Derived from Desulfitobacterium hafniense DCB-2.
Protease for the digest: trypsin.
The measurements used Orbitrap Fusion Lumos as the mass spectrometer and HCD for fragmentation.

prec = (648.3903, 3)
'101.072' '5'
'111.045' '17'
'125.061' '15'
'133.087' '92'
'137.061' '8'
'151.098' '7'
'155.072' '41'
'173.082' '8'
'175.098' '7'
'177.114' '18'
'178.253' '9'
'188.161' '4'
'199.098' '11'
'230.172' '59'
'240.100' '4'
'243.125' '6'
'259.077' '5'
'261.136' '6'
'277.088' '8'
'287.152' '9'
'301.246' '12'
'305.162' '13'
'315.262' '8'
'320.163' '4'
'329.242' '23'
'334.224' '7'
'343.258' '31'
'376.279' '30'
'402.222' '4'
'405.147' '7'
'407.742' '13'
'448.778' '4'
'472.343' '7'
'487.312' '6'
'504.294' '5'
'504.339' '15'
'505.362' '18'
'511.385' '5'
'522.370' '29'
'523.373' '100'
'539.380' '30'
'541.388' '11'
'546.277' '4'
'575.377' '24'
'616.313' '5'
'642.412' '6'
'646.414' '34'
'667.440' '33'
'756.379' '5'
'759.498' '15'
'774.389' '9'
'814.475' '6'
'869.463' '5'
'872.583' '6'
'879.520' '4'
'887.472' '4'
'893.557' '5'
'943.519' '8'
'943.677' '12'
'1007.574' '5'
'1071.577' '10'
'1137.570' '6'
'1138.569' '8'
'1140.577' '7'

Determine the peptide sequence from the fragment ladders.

The precursor ion (m/z 648.3903, charge 3+) has a neutral mass of 1942.149 Da.

y series read C-terminus first; origin at water plus a proton (19.018):
y1 376.279: +357.261 = K(+229.16)
y2 504.339: +128.060 = Q
y3 575.377: +71.038 = A
y4 646.414: +71.037 = A
y5 759.498: +113.084 = L/I
y6 872.583: +113.085 = L/I
Delta mass, final y ion to intact peptide (MH+): 1070.57 = an open gap

b ladder (N-terminus first), start = proton (1.007):
b1 343.258: +342.251 = L/I with the terminal +229.16
b3 539.380: +196.122 = perhaps P + V (order unknown)
b4 667.440: +128.060 = Q
b5 814.475: +147.035 = M(+15.99)
b6 943.519: +129.044 = E
b7 1071.577: +128.058 = Q

Result: [TMT6plex]-L[196.122]QM[Oxidation]EQLLAAQK[TMT6plex], incomplete where a mass is shown. L = Leu or Ile.

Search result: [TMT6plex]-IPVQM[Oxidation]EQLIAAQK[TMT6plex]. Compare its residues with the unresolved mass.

196.122: PV, 196.121 by calculation
Total: 1942.133 Da calculated, 1942.149 Da from the precursor.

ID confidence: 99%
Peak identities:
230.172	tag ion
646.414	y4
667.440	b4
343.258	b1
539.380	b3
376.279	y1
575.377	y3
759.498	y5
504.339	y2
1071.577	b7
943.519	b6
315.262	a1
405.147	int QM[Oxidation]E
872.583	y6
487.312	y2-NH3
814.475	b5
101.072	imm(Q)
511.385	a3
879.520	b6-CH4SO